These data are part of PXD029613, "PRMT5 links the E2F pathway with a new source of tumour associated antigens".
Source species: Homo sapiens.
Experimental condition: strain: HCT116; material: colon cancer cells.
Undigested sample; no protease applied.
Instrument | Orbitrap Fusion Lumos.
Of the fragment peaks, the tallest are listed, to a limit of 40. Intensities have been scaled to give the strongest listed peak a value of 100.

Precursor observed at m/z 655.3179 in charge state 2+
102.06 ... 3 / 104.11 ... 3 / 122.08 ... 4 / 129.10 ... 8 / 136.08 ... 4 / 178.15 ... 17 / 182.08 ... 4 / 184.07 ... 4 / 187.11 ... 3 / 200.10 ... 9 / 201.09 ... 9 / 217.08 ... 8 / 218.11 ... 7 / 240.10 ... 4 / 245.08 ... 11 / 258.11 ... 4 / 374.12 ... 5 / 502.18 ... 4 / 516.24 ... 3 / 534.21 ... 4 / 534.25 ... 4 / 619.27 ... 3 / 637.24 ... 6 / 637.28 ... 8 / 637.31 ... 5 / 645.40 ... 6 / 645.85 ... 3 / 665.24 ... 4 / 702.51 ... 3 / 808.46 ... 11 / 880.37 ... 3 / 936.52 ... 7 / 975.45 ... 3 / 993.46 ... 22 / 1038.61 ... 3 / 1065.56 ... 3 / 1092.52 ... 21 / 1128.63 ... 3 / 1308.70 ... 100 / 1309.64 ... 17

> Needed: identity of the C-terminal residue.
A, that is, alanine.

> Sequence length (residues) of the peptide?
The peptide is 11 residues long.

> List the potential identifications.
DEEQYSKLVQA
ID confidence: 0.99

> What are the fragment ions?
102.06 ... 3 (immonium E) / 104.11 ... 3 (unassigned) / 122.08 ... 4 (unassigned) / 129.10 ... 8 (unassigned) / 136.08 ... 4 (immonium Y) / 178.15 ... 17 (unassigned) / 182.08 ... 4 (unassigned) / 184.07 ... 4 (unassigned) / 187.11 ... 3 (unassigned) / 200.10 ... 9 (y2-H2O) / 201.09 ... 9 (y2-NH3) / 217.08 ... 8 (a2) / 218.11 ... 7 (y2) / 240.10 ... 4 (unassigned) / 245.08 ... 11 (b2) / 258.11 ... 4 (unassigned) / 374.12 ... 5 (b3) / 502.18 ... 4 (b4) / 516.24 ... 3 (unassigned) / 534.21 ... 4 (unassigned) / 534.25 ... 4 (unassigned) / 619.27 ... 3 (unassigned) / 637.24 ... 6 (unassigned) / 637.28 ... 8 (unassigned) / 637.31 ... 5 (unassigned) / 645.40 ... 6 (y6) / 645.85 ... 3 (unassigned) / 665.24 ... 4 (b5) / 702.51 ... 3 (unassigned) / 808.46 ... 11 (y7) / 880.37 ... 3 (b7) / 936.52 ... 7 (y8) / 975.45 ... 3 (b8-H2O) / 993.46 ... 22 (b8) / 1038.61 ... 3 (unassigned) / 1065.56 ... 3 (y9) / 1092.52 ... 21 (b9) / 1128.63 ... 3 (unassigned) / 1308.70 ... 100 (unassigned) / 1309.64 ... 17 (precursor)

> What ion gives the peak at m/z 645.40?
m/z 645.40 = y6; the last 6 residues (SKLVQA), charge 1+.

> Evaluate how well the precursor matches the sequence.
Calc. m/z 655.3172, error +1.1 ppm.

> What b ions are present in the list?
b2, b3, b4, b5, b7, b8 and b9.